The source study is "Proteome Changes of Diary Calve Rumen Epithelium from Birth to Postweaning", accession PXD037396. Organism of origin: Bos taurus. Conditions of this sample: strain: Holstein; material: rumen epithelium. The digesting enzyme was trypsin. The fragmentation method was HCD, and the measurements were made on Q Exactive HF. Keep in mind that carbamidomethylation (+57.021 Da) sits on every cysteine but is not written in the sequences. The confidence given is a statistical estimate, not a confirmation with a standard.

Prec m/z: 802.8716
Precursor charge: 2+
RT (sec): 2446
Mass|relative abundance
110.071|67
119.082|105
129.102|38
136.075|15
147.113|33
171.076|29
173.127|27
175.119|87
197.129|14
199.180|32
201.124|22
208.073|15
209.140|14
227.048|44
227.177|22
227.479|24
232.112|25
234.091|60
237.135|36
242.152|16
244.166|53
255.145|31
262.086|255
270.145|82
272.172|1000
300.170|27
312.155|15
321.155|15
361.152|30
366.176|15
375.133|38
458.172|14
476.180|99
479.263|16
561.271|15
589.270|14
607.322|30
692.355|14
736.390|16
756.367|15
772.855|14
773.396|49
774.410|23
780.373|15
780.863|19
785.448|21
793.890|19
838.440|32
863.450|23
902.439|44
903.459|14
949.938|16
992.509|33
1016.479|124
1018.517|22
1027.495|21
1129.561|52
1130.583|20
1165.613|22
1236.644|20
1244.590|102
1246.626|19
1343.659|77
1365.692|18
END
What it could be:
* TCVDINECLLDPR (confidence 99%)
Modified residues: only the fixed ones
Mass error: -3.0 ppm
Explained intensity: 65%
Bond coverage: 8 of 12
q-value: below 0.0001
Organism: Bos taurus
Order not shown by the fragments: T1-C2, C8-D11
Annotation: y1 at 175.119 | y2 at 272.172 | y6 at 773.396 | y7 at 902.439 | y8 at 1016.479 | y9 at 1129.561 | y10 at 1244.590 | y11 at 1343.659 | b2 at 262.086 | b3 at 361.152 | b4 at 476.180 | b5 at 589.270 | y2-NH3 at 255.145 | y6-NH3 at 756.367 | b4-H2O at 458.172 | a2 at 234.091 | a5 at 561.271 | int LL-CO at 199.180 | int LL at 227.177 | int CVD at 375.133